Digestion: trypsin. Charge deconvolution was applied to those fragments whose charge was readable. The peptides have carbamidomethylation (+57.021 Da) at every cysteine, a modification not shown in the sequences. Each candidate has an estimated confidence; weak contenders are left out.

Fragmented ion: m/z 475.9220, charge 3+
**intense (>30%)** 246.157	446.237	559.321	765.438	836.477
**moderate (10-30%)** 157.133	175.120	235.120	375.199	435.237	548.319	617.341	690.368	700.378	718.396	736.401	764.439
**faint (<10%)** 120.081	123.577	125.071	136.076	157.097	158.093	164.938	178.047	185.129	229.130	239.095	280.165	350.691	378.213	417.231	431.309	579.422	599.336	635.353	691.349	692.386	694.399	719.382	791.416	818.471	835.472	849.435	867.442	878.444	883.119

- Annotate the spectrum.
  {"y_1": 175.120, "y_2": 246.157, "y_3": 375.199, "y_4": 446.237, "y_5": 559.321, "y_5++": 280.165, "y_6": 690.368, "y_7": 791.416, "y_8": 878.444, "b_2": 235.120, "b_4": 435.237, "b_5": 548.319, "b_6": 635.353, "b_7": 736.401, "b_8": 867.442, "y_1-NH3": 158.093, "y_2-NH3": 229.130, "b_6-H2O": 617.341, "b_7-H2O": 718.396, "b_8-H2O": 849.435, "IA-CO internal": 157.133, "IA internal": 185.129}

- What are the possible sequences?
  HPSILSTMIAEAR 0.99